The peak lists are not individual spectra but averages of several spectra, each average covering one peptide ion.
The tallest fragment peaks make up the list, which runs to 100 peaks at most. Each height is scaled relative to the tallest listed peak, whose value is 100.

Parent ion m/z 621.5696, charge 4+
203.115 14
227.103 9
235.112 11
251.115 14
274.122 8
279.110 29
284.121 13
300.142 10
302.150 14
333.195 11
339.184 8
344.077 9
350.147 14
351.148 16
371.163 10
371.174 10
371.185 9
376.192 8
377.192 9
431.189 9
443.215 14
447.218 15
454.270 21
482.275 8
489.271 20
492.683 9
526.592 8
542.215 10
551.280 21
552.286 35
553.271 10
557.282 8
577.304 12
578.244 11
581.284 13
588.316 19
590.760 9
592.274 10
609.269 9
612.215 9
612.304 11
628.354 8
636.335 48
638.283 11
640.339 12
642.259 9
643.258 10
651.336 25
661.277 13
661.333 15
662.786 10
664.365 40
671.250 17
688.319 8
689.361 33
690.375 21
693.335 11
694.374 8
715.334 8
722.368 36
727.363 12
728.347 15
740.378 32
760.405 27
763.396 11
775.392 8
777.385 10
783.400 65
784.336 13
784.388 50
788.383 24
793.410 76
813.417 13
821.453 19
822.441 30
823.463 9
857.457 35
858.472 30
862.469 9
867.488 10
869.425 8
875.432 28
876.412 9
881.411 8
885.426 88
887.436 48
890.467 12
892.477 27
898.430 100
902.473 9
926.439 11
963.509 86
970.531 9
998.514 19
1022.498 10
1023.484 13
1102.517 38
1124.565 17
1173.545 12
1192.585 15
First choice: DVVTHVAVSPADFFITGSADGHLK
Probability: 0.99
Lower-ranked matches: n/a
Chemical formula: C112H171N29O35
Monoisotopic mass: 2482.2492 Da
Explained intensity: 23%
Bond coverage: 11 of 23
Peaks accounted for:
- 454.27: y4
- 640.34: y6
- 727.36: y7
- 784.39: y8
- 885.43: y9
- 443.22: y9^2
- 998.51: y10
- 788.38: y15^2
- 881.41: y17^2
- 552.29: b5
- 651.34: b6
- 722.37: b7
- 821.45: b8
- 551.28: y5-H2O
- 890.47: b9-H2O
- 1173.55: b12-H2O
- 694.37: a7
- 284.12: PAD internal
- 431.19: PADF internal

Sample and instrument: Taxon: Zea mays. Fragmentation | CID.